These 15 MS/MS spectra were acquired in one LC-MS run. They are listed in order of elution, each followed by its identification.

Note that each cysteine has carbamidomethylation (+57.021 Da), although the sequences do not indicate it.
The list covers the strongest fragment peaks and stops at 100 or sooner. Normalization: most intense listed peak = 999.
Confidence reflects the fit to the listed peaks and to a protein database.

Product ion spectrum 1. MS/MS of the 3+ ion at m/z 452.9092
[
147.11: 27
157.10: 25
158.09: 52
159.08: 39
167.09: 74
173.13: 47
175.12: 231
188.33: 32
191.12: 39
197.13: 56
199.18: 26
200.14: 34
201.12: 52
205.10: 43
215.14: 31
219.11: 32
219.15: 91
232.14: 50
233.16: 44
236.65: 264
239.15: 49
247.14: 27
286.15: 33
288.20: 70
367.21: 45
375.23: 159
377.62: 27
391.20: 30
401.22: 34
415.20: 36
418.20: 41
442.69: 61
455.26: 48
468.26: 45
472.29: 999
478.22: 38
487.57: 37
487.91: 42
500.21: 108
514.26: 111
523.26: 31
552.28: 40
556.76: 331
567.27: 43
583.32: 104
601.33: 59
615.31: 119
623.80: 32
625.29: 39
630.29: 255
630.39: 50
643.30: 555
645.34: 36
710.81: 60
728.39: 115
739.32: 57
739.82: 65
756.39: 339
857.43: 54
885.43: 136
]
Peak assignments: 175.12 y1, 288.20 y2, 375.23 y3, 472.29 y4, 236.65 y4++, 601.33 y5, 286.15 b2, 514.26 b4, 643.30 b5, 756.39 b6, 885.43 b7, 158.09 y1-NH3, 455.26 y4-NH3, 583.32 y5-H2O, 367.21 b3-H2O, 625.29 b5-H2O, 615.31 a5, 728.39 a6, 857.43 a7, 173.13 SI-CO internal, 201.12 SI internal
Suggested sequence: ERVEELEPSIR, very high, 99%
Observed mass: 1355.706 Da

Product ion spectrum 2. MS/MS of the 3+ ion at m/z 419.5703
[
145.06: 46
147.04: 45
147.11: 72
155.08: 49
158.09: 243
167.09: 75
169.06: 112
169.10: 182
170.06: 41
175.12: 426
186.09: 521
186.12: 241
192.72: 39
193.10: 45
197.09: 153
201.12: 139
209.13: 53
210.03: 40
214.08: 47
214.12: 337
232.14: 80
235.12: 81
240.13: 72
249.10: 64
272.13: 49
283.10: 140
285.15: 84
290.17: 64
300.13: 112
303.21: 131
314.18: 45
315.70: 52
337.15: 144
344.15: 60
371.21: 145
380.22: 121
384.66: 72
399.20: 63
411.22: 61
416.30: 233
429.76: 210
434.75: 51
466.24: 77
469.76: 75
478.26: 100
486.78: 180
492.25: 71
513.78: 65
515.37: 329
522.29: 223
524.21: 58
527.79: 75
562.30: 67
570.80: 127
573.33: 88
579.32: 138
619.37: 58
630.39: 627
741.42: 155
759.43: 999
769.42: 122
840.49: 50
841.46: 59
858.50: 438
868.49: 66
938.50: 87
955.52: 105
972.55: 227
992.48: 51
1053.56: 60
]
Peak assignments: 175.12 y1, 303.21 y2, 416.30 y3, 515.37 y4, 630.39 y5, 315.70 y5++, 759.43 y6, 380.22 y6++, 858.50 y7, 429.76 y7++, 972.55 y8, 486.78 y8++, 522.29 y9++, 579.32 y10++, 214.12 b2, 285.15 b3, 399.20 b4, 158.09 y1-NH3, 741.42 y6-H2O, 371.21 y6-H2O++, 840.49 y7-H2O, 955.52 y8-NH3, 478.26 y8-NH3++, 513.78 y9-NH3++, 570.80 y10-NH3++, 197.09 b2-NH3, 186.12 a2, 186.09 NA internal, 300.13 NAN internal, 344.15 VED internal
Suggested sequence: VNANVEDVIKR, very high, 99%
Observed mass: 1255.689 Da

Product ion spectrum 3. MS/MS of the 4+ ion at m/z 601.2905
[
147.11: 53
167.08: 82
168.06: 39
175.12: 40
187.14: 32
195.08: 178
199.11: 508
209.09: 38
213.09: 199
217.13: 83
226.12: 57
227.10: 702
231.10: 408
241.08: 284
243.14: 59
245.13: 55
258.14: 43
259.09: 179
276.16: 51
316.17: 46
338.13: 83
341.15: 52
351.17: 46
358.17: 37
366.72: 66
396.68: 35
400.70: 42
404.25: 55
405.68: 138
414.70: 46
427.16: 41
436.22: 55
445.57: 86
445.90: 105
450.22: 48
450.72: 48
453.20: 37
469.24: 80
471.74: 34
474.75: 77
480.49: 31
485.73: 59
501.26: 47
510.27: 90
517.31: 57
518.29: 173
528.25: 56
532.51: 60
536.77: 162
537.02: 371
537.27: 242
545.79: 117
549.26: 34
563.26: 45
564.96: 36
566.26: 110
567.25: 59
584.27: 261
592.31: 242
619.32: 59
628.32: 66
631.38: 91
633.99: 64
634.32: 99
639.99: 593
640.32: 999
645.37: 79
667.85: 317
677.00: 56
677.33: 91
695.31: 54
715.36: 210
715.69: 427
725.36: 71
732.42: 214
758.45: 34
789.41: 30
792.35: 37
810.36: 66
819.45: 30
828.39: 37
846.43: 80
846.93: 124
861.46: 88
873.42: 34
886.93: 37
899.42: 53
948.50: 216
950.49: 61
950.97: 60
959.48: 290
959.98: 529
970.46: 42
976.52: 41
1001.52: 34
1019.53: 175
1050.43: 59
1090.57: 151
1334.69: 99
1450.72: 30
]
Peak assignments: 147.11 y1, 276.16 y2, 404.25 y3, 518.29 y4, 631.38 y5, 732.42 y6, 366.72 y6++, 861.46 y7, 948.50 y8, 474.75 y8++, 1019.53 y9, 510.27 y9++, 1090.57 y10, 545.79 y10++, 619.32 y11++, 1334.69 y12, 667.85 y12++, 445.57 y12+++, 725.36 y13++, 789.41 y14++, 846.43 y15++, 959.48 y17++, 639.99 y17+++, 715.36 y19+++, 536.77 y19++++, 259.09 b2, 258.14 y2-H2O, 501.26 y4-NH3, 1001.52 y9-H2O, 950.97 y17-NH3++, 241.08 b2-H2O, 338.13 b3-H2O, 1050.43 b9-H2O, 231.10 a2, 316.17 PFA internal, 341.15 PEN internal, 358.17 NKD internal, 453.20 EPEP internal, 469.24 PENK internal, 584.27 PENKD internal, 445.90 y12+++ isotope, 537.02 y19++++ isotope, 537.27 y19++++ 2nd isotope, 640.32 y17+++ isotope, 715.69 y19+++ isotope, 846.93 y15++ isotope, 959.98 y17++ isotope
Suggested sequence: EEPEPENKDPFAASETINKEK, very high, 99%
Protein match: (thale cress) hypothetical protein (AXX17_At5g56720, A0A178UDG0) | Observed mass: 2401.133 Da

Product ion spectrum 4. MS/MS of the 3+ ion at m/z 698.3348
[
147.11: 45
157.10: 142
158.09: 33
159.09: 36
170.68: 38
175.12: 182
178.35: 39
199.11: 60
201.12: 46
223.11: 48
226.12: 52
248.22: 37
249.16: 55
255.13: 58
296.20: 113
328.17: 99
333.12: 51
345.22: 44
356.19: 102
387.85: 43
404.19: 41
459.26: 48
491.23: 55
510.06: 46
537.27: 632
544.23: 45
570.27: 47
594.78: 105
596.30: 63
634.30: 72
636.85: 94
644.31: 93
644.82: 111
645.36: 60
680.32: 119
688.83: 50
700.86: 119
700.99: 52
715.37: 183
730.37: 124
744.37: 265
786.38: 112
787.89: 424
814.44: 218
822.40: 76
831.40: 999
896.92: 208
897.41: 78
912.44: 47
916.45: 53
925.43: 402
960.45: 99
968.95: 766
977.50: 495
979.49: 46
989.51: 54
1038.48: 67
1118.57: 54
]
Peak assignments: 175.12 y1, 786.38 y7, 537.27 y9++, 594.78 y10++, 644.31 y11++, 700.86 y12++, 744.37 y13++, 787.89 y14++, 831.40 y15++, 896.92 y16++, 925.43 y17++, 968.95 y18++, 157.10 b2, 158.09 y1-NH3, 822.40 y15-H2O++, 226.12 b3-H2O, 201.12 SL internal, 644.82 y11++ isotope
Suggested sequence: GVSGMSSSLVDMRPQNQSGR, very high, 99%
Observed mass: 2091.983 Da

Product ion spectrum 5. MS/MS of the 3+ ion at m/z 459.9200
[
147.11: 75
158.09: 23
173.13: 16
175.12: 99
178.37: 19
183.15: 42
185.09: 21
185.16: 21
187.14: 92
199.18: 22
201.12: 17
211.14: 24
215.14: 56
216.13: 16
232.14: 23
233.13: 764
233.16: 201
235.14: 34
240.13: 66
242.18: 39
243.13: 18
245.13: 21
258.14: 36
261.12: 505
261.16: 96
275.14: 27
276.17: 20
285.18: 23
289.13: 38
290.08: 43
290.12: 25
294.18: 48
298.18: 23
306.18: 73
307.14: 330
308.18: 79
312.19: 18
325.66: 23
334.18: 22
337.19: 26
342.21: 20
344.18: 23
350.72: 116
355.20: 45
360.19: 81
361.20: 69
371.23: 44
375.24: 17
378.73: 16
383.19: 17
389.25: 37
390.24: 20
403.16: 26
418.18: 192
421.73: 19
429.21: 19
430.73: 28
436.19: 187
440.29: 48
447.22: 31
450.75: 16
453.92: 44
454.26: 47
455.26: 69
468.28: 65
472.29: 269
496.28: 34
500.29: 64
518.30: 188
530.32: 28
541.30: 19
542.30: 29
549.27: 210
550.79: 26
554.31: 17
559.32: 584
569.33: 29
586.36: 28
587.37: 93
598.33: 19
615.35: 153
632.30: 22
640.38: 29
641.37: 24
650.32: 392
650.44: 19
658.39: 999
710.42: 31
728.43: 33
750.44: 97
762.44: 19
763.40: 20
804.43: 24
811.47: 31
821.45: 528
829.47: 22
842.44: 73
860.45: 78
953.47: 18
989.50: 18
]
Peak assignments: 147.11 y1, 307.14 y2, 436.19 y3, 549.27 y4, 275.14 y4++, 650.32 y5, 325.66 y5++, 763.40 y6, 860.45 y7, 430.73 y7++, 989.50 y8, 261.16 b2, 389.25 b3, 518.30 b4, 615.35 b5, 308.18 b5++, 728.43 b6, 829.47 b7, 289.13 y2-H2O, 290.12 y2-NH3, 418.18 y3-H2O, 632.30 y5-H2O, 842.44 y7-H2O, 421.73 y7-H2O++, 500.29 b4-H2O, 710.42 b6-H2O, 811.47 b7-H2O, 233.16 a2, 453.92 prec-H2O+++, 294.18 PLT-H2O internal, 312.19 PLT internal, 337.19 KEP-H2O internal, 344.18 TLE internal, 355.20 KEP internal, 371.23 LKE internal, 403.16 LEC internal, 468.28 LKEP internal
Suggested sequence: FLKEPLTLECK, very high, 99%
Observed mass: 1376.738 Da

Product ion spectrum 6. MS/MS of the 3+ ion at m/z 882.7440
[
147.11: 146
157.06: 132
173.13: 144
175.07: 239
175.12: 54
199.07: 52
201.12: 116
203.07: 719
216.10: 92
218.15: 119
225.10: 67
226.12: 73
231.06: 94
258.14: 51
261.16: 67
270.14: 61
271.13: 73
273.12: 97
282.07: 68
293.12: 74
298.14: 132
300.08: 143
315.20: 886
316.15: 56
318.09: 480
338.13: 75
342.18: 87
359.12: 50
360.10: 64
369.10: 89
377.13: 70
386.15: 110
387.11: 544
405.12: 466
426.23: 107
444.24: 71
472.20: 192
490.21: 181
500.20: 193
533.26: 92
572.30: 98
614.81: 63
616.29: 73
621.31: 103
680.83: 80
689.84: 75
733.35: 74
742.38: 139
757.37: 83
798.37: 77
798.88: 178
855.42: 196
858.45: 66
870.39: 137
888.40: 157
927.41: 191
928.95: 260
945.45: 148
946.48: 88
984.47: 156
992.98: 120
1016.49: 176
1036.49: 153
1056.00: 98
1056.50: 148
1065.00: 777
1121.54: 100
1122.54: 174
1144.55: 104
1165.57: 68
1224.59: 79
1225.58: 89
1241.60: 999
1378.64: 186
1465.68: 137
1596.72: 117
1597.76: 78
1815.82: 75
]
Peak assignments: 147.11 y1, 218.15 y2, 315.20 y3, 444.24 y4, 572.30 y5, 757.37 y7, 945.45 y9, 1016.49 y10, 1144.55 y11, 1241.60 y12, 621.31 y12++, 1378.64 y13, 689.84 y13++, 1465.68 y14, 733.35 y14++, 1596.72 y15, 798.88 y15++, 855.42 y16++, 928.95 y17++, 992.98 y18++, 1036.49 y19++, 1065.00 y20++, 1121.54 y21++, 203.07 b2, 318.09 b3, 405.12 b4, 201.12 y2-NH3, 426.23 y4-H2O, 1224.59 y12-NH3, 680.83 y13-H2O++, 984.47 y18-NH3++, 1056.00 y20-H2O++, 1056.50 y20-NH3++, 300.08 b3-H2O, 387.11 b4-H2O, 500.20 b5-H2O, 175.07 a2, 377.13 a4, 216.10 SQ internal, 225.10 SH internal, 231.06 DD internal, 258.14 SLG internal, 261.16 FL internal, 273.12 GSQ internal, 298.14 EPA internal, 316.15 DSL internal, 1225.58 y12-NH3 isotope
Suggested sequence: SDDSLGSQFLMSHPQASTGQQEPAK, very high, 99%
Observed mass: 2645.210 Da

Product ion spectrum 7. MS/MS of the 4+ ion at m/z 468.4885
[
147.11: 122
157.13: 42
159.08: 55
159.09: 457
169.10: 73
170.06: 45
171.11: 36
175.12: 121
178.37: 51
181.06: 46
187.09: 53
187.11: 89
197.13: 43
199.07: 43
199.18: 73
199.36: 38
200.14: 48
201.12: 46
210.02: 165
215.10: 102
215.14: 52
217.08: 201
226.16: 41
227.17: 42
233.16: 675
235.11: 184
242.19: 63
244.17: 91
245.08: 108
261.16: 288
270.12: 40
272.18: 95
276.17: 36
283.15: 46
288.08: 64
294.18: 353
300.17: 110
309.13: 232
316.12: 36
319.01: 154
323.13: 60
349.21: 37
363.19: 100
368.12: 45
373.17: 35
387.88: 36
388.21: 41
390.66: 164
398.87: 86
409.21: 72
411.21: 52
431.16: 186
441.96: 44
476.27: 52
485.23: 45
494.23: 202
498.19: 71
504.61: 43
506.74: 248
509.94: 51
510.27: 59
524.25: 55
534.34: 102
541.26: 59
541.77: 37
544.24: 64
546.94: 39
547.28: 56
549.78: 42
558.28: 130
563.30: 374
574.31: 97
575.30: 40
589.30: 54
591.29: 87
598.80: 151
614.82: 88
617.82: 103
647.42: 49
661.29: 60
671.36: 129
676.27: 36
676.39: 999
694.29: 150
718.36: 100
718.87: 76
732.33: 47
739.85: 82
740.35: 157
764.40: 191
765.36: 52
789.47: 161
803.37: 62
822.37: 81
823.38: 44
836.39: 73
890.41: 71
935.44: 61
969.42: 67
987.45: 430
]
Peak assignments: 147.11 y1, 294.18 y2, 409.21 y3, 661.29 y5, 732.33 y6, 803.37 y7, 890.41 y8, 987.45 y9, 494.23 y9++, 558.28 y10++, 614.82 y11++, 671.36 y12++, 764.40 y13++, 509.94 y13+++, 591.29 y15+++, 215.10 b2, 969.42 y9-H2O, 485.23 y9-H2O++, 187.11 a2, 368.12 HDD internal, 431.16 DEW internal, 544.24 DEWL internal, 159.09 imm W, 510.27 y13+++ isotope
Suggested sequence: VDEWLLKPSAAHDDFK, very high, 99%
Observed mass: 1869.925 Da

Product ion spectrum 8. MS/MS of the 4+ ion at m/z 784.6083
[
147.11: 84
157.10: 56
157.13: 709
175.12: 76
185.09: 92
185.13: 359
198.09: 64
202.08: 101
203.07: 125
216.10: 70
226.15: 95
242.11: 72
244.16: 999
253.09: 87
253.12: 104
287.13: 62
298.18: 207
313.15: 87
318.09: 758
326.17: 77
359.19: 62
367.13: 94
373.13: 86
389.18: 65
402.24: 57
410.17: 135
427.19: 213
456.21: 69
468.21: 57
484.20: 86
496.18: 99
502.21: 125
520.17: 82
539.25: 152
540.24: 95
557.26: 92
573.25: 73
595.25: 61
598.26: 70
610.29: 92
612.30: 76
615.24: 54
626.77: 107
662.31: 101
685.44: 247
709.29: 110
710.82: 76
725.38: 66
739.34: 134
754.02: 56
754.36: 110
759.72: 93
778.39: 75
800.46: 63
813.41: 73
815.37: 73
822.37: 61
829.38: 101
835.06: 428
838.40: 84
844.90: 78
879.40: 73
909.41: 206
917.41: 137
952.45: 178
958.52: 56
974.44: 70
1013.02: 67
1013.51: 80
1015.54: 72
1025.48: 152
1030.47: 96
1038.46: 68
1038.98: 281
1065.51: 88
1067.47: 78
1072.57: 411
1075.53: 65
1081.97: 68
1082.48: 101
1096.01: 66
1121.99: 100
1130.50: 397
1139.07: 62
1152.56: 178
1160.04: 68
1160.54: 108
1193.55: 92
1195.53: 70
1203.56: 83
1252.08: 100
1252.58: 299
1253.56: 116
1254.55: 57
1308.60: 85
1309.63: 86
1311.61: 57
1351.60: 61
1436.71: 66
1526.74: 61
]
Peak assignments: 147.11 y1, 244.16 y2, 359.19 y3, 610.29 y5, 739.34 y6, 838.40 y7, 952.45 y8, 1152.56 y10, 1436.71 y14, 844.90 y16++, 1038.98 y19++, 1096.01 y20++, 1160.04 y22++, 1203.56 y23++, 1252.08 y24++, 835.06 y24+++, 185.13 b2, 502.21 b5, 226.15 y2-H2O, 468.21 y8-NH3++, 1030.47 y19-NH3++, 1308.60 y25-H2O++, 484.20 b5-H2O, 615.24 b6-H2O, 1254.55 b25-H2O++, 157.13 a2, 198.09 SGA-H2O internal, 216.10 SGA internal, 242.11 PSG internal, 313.15 PSGA internal, 318.09 SDD internal, 367.13 NHD internal, 389.18 PYQ internal, 427.19 PSGAN internal, 496.18 ENHD internal, 1160.54 y22++ isotope
Suggested sequence: ALSDDMPSGANPYQHDGAGVSLNVENHDPK, very high, 99%
Observed mass: 3134.404 Da

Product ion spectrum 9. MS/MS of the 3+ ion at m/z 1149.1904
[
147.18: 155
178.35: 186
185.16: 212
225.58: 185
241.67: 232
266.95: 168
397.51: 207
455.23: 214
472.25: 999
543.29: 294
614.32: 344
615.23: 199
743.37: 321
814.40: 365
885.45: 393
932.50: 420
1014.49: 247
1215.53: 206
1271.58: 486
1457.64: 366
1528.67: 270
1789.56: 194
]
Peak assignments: 472.25 y4, 543.29 y5, 614.32 y6, 743.37 y7, 814.40 y8, 885.45 y9, 1014.49 y10, 1271.58 y13, 1457.64 y15, 1528.67 y16, 932.50 b8, 455.23 y4-NH3, 185.16 a2
Suggested sequence: VIDTFEKVPEEEEGEGEAGEGEAEAAEAAPAER, high, 90%
Protein match: Proteasome subunit alpha type-1-A (PAF1, P34066) | Observed mass: 3444.549 Da

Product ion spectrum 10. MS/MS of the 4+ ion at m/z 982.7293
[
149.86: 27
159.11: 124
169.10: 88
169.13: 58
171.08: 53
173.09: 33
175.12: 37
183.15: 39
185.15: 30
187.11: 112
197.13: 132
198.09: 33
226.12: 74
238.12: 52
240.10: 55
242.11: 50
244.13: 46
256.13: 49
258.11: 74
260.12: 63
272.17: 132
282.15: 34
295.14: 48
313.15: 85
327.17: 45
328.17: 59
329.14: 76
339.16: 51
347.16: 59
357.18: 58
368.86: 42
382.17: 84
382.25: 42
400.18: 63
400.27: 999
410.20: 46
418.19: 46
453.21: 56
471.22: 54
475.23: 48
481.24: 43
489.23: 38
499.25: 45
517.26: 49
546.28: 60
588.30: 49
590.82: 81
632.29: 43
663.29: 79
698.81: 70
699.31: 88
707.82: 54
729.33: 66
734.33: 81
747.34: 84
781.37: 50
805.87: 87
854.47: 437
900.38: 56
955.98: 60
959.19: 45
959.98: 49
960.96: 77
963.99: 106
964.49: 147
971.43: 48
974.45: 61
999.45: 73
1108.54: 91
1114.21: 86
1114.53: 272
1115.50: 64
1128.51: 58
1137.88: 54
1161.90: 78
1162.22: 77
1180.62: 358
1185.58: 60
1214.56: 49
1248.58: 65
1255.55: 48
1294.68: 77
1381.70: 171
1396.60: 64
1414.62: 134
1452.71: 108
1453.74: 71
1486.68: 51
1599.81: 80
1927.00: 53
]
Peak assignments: 400.27 y3, 854.47 y7, 1180.62 y10, 590.82 y10++, 1294.68 y11, 1381.70 y12, 1599.81 y14, 1927.00 y17, 963.99 y17++, 1114.21 y30+++, 1137.88 y31+++, 187.11 b2, 517.26 b6, 588.30 b7, 169.10 b2-H2O, 256.13 b3-H2O, 357.18 b4-H2O, 499.25 b6-H2O, 159.11 a2, 169.13 PV-CO internal, 173.09 TA internal, 197.13 PV internal, 226.12 PQ internal, 240.10 EQ-H2O internal, 242.11 STA-H2O internal, 244.13 TAA internal, 258.11 EQ internal, 260.12 STA internal, 295.14 PQS-H2O internal, 313.15 PQS internal, 327.17 PTQ internal, 328.17 PVM internal, 347.16 SSTA internal, 475.23 PVMF internal, 546.28 PVMFA internal, 964.49 y17++ isotope
Suggested sequence: VSSTAAAPQSFTHSDVEQSAPVMFASNPTQPLEDPRK, high, 90%
Observed mass: 3926.888 Da

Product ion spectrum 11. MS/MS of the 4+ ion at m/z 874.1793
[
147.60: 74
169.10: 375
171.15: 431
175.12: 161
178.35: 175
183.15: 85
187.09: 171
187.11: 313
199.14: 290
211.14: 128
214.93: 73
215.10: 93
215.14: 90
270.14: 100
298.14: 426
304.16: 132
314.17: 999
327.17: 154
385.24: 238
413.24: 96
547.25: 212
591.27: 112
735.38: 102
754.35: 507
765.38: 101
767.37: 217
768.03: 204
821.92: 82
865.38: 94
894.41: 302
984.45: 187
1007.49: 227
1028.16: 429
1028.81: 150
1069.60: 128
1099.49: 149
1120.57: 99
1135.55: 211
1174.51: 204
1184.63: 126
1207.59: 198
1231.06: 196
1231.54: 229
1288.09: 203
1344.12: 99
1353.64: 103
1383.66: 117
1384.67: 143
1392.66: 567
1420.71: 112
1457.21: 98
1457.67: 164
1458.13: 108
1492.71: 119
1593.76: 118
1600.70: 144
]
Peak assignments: 175.12 y1, 304.16 y2, 754.35 y6, 984.45 y8, 1600.70 y14, 1174.51 y20++, 1231.06 y21++, 1344.12 y23++, 1392.66 y24++, 1457.21 y25++, 1492.71 y26++, 199.14 b2, 314.17 b3, 413.24 b4, 865.38 y7-H2O, 1383.66 y24-H2O++, 171.15 a2, 385.24 a4, 169.10 PA internal, 183.15 PL-CO internal, 211.14 PL internal, 215.14 LT internal, 298.14 PAE internal
Suggested sequence: VVDVPAEPLLLTYRPDDGLTTEDTEPSHEER, very high, 99%
Observed mass: 3492.688 Da

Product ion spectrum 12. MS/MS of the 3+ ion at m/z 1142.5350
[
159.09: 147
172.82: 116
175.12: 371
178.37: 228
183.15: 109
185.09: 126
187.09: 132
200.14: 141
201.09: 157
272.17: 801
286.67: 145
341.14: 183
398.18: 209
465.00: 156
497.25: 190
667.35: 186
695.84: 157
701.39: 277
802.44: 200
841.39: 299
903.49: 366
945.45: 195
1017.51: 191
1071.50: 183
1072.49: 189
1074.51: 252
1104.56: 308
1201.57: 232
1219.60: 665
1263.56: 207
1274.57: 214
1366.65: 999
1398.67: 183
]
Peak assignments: 175.12 y1, 272.17 y2, 701.39 y6, 802.44 y7, 903.49 y8, 1104.56 y10, 1219.60 y11, 1366.65 y12, 841.39 y15++, 1201.57 y11-H2O, 201.09 EA internal, 398.18 PYH internal, 497.25 PYHV internal
Suggested sequence: LLPYHVVADYEAEEDDSIFDSNTTSQTLPR, high, 90%
Observed mass: 3424.583 Da

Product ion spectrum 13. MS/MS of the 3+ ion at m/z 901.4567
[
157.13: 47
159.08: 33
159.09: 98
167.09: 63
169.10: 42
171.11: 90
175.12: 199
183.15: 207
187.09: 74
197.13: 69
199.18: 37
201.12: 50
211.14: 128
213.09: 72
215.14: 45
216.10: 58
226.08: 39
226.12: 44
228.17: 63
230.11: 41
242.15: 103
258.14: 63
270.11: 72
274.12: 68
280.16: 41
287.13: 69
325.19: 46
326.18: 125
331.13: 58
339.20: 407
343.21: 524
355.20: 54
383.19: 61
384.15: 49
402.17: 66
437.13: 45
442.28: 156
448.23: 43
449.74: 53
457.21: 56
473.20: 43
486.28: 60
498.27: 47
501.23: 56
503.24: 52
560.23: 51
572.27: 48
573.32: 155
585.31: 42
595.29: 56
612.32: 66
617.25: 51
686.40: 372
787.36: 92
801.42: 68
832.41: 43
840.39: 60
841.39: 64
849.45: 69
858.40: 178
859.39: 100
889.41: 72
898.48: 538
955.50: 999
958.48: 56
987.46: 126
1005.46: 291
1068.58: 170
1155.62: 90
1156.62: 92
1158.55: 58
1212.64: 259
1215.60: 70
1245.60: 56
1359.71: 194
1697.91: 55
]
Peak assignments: 175.12 y1, 343.21 y3, 442.28 y4, 573.32 y5, 686.40 y6, 801.42 y7, 898.48 y8, 449.74 y8++, 955.50 y9, 1068.58 y10, 1155.62 y11, 1212.64 y12, 1359.71 y13, 1697.91 y16, 849.45 y16++, 171.11 b2, 242.15 b3, 501.23 b6, 572.27 b7, 787.36 b9, 858.40 b10, 1005.46 b11, 1215.60 b13, 326.18 y3-NH3, 840.39 b10-H2O, 987.46 b11-H2O, 159.08 AS internal, 169.10 PA internal, 183.15 PL-CO internal, 197.13 VP internal, 201.12 SL internal, 211.14 PL internal, 213.09 PD internal, 216.10 SQ internal, 258.14 GSL internal, 270.11 GPD internal, 287.13 ASQ internal, 339.20 PLQ internal, 355.20 SLGP internal, 383.19 LGPD internal, 1156.62 y11 isotope
Suggested sequence: VAASGDASQAFPLQFGSLGPDLMVPAR, very high, 99%
Observed mass: 2701.348 Da

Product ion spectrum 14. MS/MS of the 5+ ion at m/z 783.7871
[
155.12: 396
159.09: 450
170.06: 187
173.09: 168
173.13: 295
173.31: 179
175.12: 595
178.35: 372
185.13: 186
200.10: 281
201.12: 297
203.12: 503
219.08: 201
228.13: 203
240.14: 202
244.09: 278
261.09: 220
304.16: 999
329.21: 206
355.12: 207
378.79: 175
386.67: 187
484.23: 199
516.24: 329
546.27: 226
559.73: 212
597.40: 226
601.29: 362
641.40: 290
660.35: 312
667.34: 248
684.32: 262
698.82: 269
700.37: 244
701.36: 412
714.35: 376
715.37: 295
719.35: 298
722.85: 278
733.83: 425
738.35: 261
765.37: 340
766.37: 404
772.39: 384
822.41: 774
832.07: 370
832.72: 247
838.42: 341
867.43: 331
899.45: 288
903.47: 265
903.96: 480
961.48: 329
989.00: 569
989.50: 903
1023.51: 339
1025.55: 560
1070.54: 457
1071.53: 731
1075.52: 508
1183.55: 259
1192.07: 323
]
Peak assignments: 175.12 y1, 304.16 y2, 516.24 y4, 701.36 y6, 838.42 y7, 484.23 y8++, 722.85 y12++, 772.39 y13++, 989.00 y17++, 1070.54 y18++, 1192.07 y20++, 715.37 b6, 903.47 b8, 684.32 y6-NH3, 714.35 y12-NH3++, 1183.55 y20-NH3++, 1071.53 b10-H2O, 203.12 a2, 989.50 y17++ isotope
Suggested sequence: VMEEILSTVSMLAQDQYGNYVVQHVLEHGKPDER, high, 90%
Observed mass: 3913.899 Da

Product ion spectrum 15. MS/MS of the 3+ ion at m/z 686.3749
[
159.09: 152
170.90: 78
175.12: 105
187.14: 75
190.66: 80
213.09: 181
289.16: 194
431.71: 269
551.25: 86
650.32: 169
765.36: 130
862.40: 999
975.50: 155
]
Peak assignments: 175.12 y1, 289.16 y2, 551.25 y4, 650.32 y5, 765.36 y6, 862.40 y7, 431.71 y7++, 975.50 y8, 213.09 PD internal, 159.09 imm W
Suggested sequence: ELWSLLNLLLPDVFDNR, high, 90%
Observed mass: 2056.103 Da

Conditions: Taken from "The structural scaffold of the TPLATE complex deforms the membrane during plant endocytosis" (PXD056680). The sample analysed here came from Arabidopsis thaliana. The sample was digested using trypsin.